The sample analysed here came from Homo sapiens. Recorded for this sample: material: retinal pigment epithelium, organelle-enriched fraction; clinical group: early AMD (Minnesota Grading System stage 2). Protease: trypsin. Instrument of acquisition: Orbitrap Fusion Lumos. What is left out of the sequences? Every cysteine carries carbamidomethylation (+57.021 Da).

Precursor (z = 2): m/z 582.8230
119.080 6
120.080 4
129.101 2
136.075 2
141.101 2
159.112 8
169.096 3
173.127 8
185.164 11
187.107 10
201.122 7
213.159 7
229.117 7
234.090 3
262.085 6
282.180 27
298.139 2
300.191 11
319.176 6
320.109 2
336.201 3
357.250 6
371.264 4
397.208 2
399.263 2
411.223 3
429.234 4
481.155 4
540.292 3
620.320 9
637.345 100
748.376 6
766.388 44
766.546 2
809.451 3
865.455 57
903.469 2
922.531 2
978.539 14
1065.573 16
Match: VSIVEPGFFR[Methyl] (confidence 85%); or anything else (confidence 15%)
Chemical formula: C56H85N13O14 | Precursor mass error: -2.1 ppm | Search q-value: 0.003 | Source protein: Retinol dehydrogenase 5 (RDH5, Q92781) | Species: Homo sapiens | Residues whose order the peaks leave open: G7-F8, F9-R10
Fragment ions:
  637.345 y5
  865.455 y7
  766.388 y6
  282.180 b3-H2O
  1065.573 y9
  978.539 y8
  185.164 int IV-CO
  300.191 b3
  187.107 b2
  620.320 y5-NH3
  173.127 int SI-CO
  159.112 a2
  201.122 int SI
  229.117 int VE
  213.159 int IV
  319.176 y5 2+
  748.376 y6-H2O
  120.080 F immonium
  429.234 int SIVE
  371.264 a4
  336.201 y2
  540.292 y4
  169.096 b2-H2O
  399.263 b4